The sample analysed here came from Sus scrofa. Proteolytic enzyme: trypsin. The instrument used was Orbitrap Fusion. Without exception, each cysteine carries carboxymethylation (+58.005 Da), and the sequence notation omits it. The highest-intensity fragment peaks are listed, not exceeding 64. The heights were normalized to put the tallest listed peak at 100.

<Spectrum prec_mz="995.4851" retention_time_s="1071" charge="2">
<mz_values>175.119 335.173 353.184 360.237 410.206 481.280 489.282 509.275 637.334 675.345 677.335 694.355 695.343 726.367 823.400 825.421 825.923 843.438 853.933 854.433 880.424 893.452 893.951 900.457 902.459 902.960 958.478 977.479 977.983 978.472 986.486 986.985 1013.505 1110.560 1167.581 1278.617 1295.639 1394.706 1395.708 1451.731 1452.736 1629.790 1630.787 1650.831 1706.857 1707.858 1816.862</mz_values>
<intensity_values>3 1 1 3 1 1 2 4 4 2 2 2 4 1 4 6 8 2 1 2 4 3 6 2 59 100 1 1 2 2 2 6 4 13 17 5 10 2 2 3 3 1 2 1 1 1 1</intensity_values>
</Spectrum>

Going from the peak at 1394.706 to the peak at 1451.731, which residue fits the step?
The spacing comes out at 57.025. That corresponds to glycine (G), residue mass 57.021.

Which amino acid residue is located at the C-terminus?
R, arginine.

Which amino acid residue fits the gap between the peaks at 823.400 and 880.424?
Taking the difference yields 57.024, in agreement with glycine (G), residue mass 57.021.

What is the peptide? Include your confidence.
- GEPGPTGVQGPP[Oxidation]GPAGEEGKR (high, 90%)

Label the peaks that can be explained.
902.960 -> y(19)(2+) isotope; 902.459 -> y(19)(2+); 1167.581 -> y(12); 1110.560 -> y(11); 1295.639 -> y(13); 825.923 -> y(17)(2+) isotope; 825.421 -> y(17)(2+); 893.951 -> y(19)-NH3(2+); 986.985 -> p-NH3(2+); 1278.617 -> y(13)-NH3; 695.343 -> b(8); 823.400 -> b(9); 1013.505 -> y(10); 509.275 -> PGPTGV internal; 880.424 -> b(10); 175.119 -> y(1); 1452.736 -> y(15) isotope; 1451.731 -> y(15); 360.237 -> y(3); 893.452 -> y(19)-H2O(2+); 986.486 -> p-H2O(2+); 489.282 -> y(4); 843.438 -> y(8); 854.433 -> y(18)(2+) isotope; 1395.708 -> y(14) isotope; 1394.706 -> y(14); 677.335 -> b(8)-H2O; 675.345 -> y(6); 900.457 -> y(9); 1707.858 -> y(18) isotope; 410.206 -> PGPTG internal; 853.933 -> y(18)(2+); 353.184 -> PGPT internal; 1706.857 -> y(18); 977.479 -> b(11); 726.367 -> y(15)(2+)

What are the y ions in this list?
y1, y3, y4, y6, y8, y9, y10, y11, y12, y13, y14, y15, y17, y18 and y19.